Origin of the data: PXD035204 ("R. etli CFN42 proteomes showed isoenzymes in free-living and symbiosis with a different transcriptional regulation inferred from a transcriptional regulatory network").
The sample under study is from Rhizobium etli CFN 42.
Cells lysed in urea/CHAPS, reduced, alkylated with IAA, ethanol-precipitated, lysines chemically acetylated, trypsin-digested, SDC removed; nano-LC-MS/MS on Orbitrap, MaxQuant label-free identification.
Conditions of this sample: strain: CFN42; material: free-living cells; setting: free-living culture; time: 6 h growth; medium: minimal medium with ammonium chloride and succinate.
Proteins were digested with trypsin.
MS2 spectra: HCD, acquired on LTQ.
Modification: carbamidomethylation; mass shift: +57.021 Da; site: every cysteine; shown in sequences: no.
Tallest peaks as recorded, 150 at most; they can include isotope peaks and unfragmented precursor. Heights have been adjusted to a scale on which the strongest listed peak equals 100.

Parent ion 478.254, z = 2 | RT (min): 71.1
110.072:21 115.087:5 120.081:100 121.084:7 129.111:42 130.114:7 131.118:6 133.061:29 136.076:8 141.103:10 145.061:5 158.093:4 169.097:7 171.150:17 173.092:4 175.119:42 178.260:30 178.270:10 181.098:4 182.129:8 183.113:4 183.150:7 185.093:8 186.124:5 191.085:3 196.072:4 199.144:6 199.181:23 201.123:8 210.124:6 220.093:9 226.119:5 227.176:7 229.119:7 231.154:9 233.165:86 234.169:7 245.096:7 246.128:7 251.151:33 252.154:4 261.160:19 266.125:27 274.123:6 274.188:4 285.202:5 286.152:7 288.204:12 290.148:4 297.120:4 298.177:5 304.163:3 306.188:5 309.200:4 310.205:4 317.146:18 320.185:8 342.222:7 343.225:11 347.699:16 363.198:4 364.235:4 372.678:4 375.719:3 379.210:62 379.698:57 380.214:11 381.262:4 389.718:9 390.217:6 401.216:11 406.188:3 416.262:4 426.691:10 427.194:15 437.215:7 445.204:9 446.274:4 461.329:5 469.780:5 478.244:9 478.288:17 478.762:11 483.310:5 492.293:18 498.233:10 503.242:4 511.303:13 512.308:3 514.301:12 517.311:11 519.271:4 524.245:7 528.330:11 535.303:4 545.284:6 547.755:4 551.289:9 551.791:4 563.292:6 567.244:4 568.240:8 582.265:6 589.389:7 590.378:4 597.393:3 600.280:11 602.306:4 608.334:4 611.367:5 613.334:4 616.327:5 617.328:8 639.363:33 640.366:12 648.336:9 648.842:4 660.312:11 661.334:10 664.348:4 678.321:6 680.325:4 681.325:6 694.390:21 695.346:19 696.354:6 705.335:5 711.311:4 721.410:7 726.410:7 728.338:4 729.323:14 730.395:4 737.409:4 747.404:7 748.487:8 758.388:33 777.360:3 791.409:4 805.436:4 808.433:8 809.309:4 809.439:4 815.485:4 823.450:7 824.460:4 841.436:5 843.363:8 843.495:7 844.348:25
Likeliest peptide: FLLHQPSGG 0.99
PTMs: none
Formula: C44H66N12O12
Theoretical neutral mass: 954.4923 Da
Share of listed intensity explained: 35%
Backbone bonds with an ion: 7 of 8
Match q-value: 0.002
Protein match: ATP-dependent Clp protease proteolytic subunit 3 (clpP3, Q2K5Q0)
Location: 118-126
Organism: Rhizobium etli
Neutral mass: 954.493 Da
Order taken from the database: none
Interpreted peaks: 110.072 H immonium | 120.081 F immonium | 121.084 F immonium M+1 | 133.061 y2 | 220.093 y3 | 233.165 a2 | 234.169 a2 M+1 | 261.160 b2 | 317.146 y4 | 320.185 b5²⁺ | 364.235 internal-LLH | 379.210 internal-LHQ | 380.214 internal-LHQ M+1 | 427.194 y5-H2O | 445.204 y5 | 483.310 a4 | 492.293 internal-LLHQ | 511.303 b4 | 512.308 b4 M+1 | 582.265 y6 | 611.367 a5 | 639.363 b5 | 640.366 b5 M+1 | 678.321 y7-NH3 | 695.346 y7 | 696.354 y7 M+1 | 791.409 y8-NH3 | 805.436 b7-H2O | 808.433 y8 | 809.439 y8 M+1 | 823.450 b7 | 824.460 b7 M+1